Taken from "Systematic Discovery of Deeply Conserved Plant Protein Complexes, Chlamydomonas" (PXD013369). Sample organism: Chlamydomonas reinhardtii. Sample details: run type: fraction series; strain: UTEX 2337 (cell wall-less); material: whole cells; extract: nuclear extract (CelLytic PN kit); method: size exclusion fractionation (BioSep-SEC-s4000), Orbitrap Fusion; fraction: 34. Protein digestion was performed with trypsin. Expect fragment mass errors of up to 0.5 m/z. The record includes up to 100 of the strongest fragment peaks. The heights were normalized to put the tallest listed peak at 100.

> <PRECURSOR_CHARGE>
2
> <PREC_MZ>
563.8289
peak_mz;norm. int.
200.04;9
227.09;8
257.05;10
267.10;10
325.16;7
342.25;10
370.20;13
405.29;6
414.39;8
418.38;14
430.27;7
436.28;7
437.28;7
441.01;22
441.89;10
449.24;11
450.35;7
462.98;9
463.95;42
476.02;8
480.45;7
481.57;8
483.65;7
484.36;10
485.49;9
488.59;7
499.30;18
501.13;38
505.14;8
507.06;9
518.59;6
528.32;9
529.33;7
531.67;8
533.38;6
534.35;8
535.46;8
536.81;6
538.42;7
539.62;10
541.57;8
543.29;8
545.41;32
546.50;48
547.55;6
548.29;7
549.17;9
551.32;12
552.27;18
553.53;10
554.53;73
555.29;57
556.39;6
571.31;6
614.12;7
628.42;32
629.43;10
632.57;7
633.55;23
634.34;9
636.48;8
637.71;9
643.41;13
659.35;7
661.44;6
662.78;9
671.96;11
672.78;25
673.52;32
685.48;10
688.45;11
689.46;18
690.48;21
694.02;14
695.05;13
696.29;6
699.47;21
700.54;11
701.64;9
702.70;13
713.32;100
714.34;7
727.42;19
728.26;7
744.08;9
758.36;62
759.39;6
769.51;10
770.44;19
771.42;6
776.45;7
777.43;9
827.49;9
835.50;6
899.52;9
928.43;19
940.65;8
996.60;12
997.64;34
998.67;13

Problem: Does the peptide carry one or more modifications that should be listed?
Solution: No, none.

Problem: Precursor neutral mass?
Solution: 1125.643 Da, obtained as 2 × (m/z − 1.00728).

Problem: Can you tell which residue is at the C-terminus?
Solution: It is arginine (R).

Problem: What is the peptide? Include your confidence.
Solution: SIVQAGSPVLR
How sure: firm
Alternatives: none in contention

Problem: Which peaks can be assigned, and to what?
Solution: 484.36 is y4 | 571.31 is y5 | 628.42 is y6 | 699.47 is y7 | 827.49 is y8 | 414.39 is y8^2 | 463.95 is y9^2 | 499.30 is b5 | 643.41 is b7 | 538.42 is b6-H2O | 554.53 is precursor-H2O^2 | 629.43 is y6 iso1 | 700.54 is y7 iso1

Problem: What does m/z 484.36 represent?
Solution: m/z: 484.36 | Ion: y4 | Description: the last 4 residues (PVLR), charge 1+